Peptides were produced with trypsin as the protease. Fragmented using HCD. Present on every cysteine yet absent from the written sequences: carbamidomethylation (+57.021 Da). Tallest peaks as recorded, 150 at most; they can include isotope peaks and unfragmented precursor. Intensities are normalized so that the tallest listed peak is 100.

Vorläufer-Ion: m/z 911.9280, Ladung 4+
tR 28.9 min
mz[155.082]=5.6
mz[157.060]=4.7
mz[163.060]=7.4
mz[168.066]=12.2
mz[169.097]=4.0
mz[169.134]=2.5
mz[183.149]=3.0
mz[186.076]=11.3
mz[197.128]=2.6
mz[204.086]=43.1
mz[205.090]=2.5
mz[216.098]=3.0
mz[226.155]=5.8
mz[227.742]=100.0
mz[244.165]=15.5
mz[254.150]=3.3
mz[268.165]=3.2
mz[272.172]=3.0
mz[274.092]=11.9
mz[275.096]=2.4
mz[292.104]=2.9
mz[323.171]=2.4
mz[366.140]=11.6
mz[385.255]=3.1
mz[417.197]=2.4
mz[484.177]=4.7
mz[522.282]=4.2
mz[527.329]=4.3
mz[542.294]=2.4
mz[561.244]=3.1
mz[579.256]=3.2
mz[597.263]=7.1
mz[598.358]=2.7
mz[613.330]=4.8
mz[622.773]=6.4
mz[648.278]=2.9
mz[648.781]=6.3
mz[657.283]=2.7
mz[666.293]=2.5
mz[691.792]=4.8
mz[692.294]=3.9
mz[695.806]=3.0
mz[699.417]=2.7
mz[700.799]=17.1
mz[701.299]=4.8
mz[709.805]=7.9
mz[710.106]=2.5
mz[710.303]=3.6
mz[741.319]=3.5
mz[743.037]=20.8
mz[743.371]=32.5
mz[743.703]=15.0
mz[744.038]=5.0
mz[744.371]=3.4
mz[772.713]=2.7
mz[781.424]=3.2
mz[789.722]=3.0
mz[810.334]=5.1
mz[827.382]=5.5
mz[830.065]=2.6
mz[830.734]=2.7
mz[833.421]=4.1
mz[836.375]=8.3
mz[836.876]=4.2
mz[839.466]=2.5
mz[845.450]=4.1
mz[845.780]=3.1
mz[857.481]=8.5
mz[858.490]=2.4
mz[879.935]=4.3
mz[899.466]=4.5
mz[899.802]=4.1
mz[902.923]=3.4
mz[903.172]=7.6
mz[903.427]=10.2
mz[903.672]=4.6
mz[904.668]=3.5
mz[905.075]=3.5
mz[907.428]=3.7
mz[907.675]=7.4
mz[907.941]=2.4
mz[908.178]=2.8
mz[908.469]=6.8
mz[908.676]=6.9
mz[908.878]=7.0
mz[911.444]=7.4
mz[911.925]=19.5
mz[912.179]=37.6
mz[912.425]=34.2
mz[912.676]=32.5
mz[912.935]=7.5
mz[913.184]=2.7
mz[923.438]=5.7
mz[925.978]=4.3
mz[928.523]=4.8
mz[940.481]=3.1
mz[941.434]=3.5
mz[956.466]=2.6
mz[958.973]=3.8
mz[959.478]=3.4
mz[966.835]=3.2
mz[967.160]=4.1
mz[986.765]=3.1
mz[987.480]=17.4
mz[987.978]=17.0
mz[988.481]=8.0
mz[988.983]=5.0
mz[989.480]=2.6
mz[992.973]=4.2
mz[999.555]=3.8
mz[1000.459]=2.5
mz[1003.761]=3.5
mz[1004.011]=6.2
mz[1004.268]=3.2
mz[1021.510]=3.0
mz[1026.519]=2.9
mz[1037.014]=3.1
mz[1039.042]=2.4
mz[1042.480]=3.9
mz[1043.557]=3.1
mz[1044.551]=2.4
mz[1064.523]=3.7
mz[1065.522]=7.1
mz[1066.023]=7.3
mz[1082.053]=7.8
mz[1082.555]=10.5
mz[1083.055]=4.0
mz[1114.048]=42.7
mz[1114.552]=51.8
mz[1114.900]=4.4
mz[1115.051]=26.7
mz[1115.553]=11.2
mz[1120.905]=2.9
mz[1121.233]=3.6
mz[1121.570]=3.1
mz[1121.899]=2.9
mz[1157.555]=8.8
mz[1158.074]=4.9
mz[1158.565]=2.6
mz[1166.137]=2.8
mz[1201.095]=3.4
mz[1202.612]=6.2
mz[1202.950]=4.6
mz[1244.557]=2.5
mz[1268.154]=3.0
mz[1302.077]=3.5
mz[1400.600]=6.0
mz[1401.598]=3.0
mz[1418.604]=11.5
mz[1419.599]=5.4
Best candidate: SDSHGLGSSLTDSSSPGVGASCRPSSQPIM(+15.99)SQNLPK [0.99]
Mass error: -0.4 ppm; Share of listed intensity explained: 53%; Order taken from the database: S1-G5, G7-S8, S9-L10, A20-S21, C22-Q27, P28-I29, M30-L34, P35-K36
Fragment assignments: internal GAS = 216.098, y2-H2O = 226.155, y2 = 244.165, internal PGV = 254.150, internal SLTD = 417.197, b5 = 484.177, y9 2+ = 522.282, b12 2+ = 579.256, b6 = 597.263, b13 2+ = 622.773, b14-H2O 2+ = 657.283, b14 2+ = 666.293, b15-H2O 2+ = 700.799, b15-H2O 2+ iso1 = 701.299, b15 2+ = 709.805, b15 2+ iso1 = 710.303, b8 = 741.319, y21 3+ = 743.037, y21 3+ iso1 = 743.371, y21 3+ iso2 = 743.703, y21 3+ iso3 = 744.038, b9-H2O = 810.334, y24 3+ = 830.065, y7 = 833.421, b18 2+ = 836.375, b18 2+ iso1 = 836.876, y15 2+ = 879.935, precursor-H2O 4+ = 907.428, precursor-NH3 4+ = 907.675, precursor 4+ = 911.925, precursor 4+ iso1 = 912.179, precursor 4+ iso2 = 912.425, precursor 4+ iso3 = 912.676, b10 = 941.434, y17 2+ = 958.973, y17 2+ iso1 = 959.478, y18 2+ = 987.480, y18 2+ iso1 = 987.978, y18 2+ iso2 = 988.481, y18 2+ iso3 = 988.983, y9-NH3 = 1026.519, y19 2+ = 1037.014, b11 = 1042.480, y9 = 1043.557, y20 2+ = 1065.522, y20 2+ iso1 = 1066.023, y21-CH4SO 2+ = 1082.053, y21-CH4SO 2+ iso1 = 1082.555, y21-CH4SO 2+ iso2 = 1083.055, y21 2+ = 1114.048, y21 2+ iso1 = 1114.552, y21 2+ iso2 = 1115.051, y21 2+ iso3 = 1115.553, y23 2+ = 1201.095, b15-H2O = 1400.600, b15-H2O iso1 = 1401.598, b15 = 1418.604, b15 iso1 = 1419.599